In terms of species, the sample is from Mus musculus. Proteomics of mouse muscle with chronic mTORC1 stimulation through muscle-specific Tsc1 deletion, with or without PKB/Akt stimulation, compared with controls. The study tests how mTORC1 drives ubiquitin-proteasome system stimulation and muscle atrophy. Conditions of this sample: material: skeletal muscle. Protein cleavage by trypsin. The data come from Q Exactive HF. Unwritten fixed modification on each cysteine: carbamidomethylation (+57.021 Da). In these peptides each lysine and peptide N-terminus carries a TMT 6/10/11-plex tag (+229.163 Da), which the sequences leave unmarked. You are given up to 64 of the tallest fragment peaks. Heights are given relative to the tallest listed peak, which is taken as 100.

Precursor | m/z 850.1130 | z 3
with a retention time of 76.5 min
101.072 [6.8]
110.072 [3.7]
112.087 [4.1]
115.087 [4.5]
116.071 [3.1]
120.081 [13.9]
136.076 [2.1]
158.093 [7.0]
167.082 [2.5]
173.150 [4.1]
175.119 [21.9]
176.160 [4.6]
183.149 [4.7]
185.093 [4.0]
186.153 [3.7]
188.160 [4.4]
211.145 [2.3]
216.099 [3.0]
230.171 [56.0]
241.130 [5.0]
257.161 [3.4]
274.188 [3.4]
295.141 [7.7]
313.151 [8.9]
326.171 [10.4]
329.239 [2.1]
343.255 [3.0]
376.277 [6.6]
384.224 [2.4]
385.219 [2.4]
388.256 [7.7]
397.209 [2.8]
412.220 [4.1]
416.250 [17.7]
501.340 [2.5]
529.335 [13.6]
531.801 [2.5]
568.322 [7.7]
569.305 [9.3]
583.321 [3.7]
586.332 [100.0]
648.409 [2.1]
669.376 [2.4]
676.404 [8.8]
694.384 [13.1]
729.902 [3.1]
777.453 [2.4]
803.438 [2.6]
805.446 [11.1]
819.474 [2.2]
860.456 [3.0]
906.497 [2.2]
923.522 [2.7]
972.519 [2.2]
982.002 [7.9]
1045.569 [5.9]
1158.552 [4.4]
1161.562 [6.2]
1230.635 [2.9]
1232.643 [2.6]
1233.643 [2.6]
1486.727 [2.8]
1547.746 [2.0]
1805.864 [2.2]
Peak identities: y1 +R at 175.119; y2 +V at 274.188; y5 +PSQ at 586.332; y10 at 1161.562; y13 +PLD at 1486.727; b1 +W at 416.250; b2 +L at 529.335; b3 +F at 676.404; b4 +E at 805.446; b5 +T at 906.497; b6++ +R at 531.801; b9++ +PLD at 694.384; b10++ +A at 729.902; b11++ +F at 803.438; b12++ +N at 860.456; b14++ +QD at 982.002; y1-NH3 at 158.093; y2-NH3 at 257.161; y3-NH3 at 385.219; y5-H2O at 568.322; y5-NH3 at 569.305; b6-NH3 at 1045.569; a1 at 388.256; a2 at 501.340; a3 at 648.409; a4 at 777.453; int. PS-H2O at 167.082; int. PL-CO at 183.149; int. PS at 185.093; int. PL at 211.145; int. SQ at 216.099; int. PSQ-H2O at 295.141; int. PSQ at 313.151; int. PLD at 326.171; int. PLDA at 397.209; int. PSQV at 412.220; immonium Q at 101.072; immonium R-NH3 at 112.087; immonium F at 120.081; cleaved tag at 230.171
Possible peptides:
  WLFETRPLDAFNQDPSQVR - 99%
Theoretical neutral mass: 2547.3073 Da | Matched intensity: 84% | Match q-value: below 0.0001 | Protein's organism: Mus musculus | Measured neutral mass: 2547.317 Da